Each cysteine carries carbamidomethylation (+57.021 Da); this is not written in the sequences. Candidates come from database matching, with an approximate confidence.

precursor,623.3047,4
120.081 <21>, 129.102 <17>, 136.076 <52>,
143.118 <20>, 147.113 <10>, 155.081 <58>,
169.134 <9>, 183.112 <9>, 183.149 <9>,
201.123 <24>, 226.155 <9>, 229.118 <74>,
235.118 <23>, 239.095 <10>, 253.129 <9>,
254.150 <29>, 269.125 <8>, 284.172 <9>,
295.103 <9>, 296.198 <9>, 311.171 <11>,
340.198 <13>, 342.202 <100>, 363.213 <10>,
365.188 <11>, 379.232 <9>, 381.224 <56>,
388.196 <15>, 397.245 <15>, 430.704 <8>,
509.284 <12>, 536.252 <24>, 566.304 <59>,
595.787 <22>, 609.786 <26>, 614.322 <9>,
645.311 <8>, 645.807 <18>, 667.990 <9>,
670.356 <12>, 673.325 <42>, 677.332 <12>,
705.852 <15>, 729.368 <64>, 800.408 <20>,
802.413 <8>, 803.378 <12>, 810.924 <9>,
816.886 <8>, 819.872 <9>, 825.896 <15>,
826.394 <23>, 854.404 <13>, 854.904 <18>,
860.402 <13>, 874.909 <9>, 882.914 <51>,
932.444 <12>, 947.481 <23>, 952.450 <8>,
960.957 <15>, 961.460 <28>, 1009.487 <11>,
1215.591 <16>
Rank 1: LDLMPGVGGPGSGHGPNFAYGGAPHK (very high)
Mods: none
Elemental formula: C111H164N32O32S
Calculated mass: 2489.1910 Da
Share of listed intensity explained: 72%
Backbone bonds with an ion: 17 of 25
Measured neutral mass: 2489.190 Da
Fragment assignments: y1 (147.113), y2 (284.172), y3 (381.224), y5 (509.284), y6 (566.304), y7 (729.368), y7 2+ (365.188), y8 (800.408), y9 (947.481), y12 (1215.591), y17 2+ (825.896), y18 2+ (854.404), y19 2+ (882.914), y20 2+ (932.444), y21 2+ (960.957), y22 2+ (1009.487), y22 3+ (673.325), b2 (229.118), b3 (342.202), y1-H2O (129.102), y3-H2O (363.213), y17-H2O 2+ (816.886), y21-NH3 2+ (952.450), a2 (201.123), int(PG) (155.081), int(PH) (235.118), int(PGV) (254.150), int(GPN) (269.125), int(PGVG) (311.171), immonium F (120.081), immonium Y (136.076), y17 2+ isotope (826.394), y18 2+ isotope (854.904), y21 2+ isotope (961.460)

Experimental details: Digest: trypsin. Tandem mass spectra were obtained on Orbitrap Fusion.